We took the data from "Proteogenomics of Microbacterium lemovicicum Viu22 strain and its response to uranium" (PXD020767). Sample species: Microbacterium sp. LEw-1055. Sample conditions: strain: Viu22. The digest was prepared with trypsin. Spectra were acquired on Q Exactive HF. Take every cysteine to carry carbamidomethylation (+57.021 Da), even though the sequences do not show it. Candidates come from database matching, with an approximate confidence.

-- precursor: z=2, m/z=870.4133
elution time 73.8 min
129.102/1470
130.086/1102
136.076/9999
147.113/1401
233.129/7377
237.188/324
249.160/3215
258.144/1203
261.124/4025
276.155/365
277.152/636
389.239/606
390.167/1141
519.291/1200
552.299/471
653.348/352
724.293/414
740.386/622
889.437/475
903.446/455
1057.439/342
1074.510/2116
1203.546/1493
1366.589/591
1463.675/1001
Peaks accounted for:
  136.076 imm(Y)
  233.129 int. YP-CO
  261.124 int. YP
  249.160 a2
  1074.510 y9
  1203.546 y10
  129.102 y1-H2O
  147.113 y1
  258.144 y2-H2O
  390.167 int. PYE
  130.086 y1-NH3
  1463.675 y12
  277.152 b2
  740.386 y6
  389.239 y3
  1366.589 y11
  552.299 y4
  903.446 y7
  724.293 int. PYEGNY
  276.155 y2
  653.348 y5
Sequence: LYPYEGNYSTYLEK (99%)
Modified residues: none
Elemental formula: C82H114N16O26
Theoretical neutral mass: 1738.8090 Da
Matched intensity: 94%
Bonds covered: 11 of 13
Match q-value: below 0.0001
Protein: Energy-dependent translational throttle protein EttA (ettA, A0A4Y3QMI6)
Protein positions: 235-248
Order not shown by the fragments: L1-Y2, G6-N7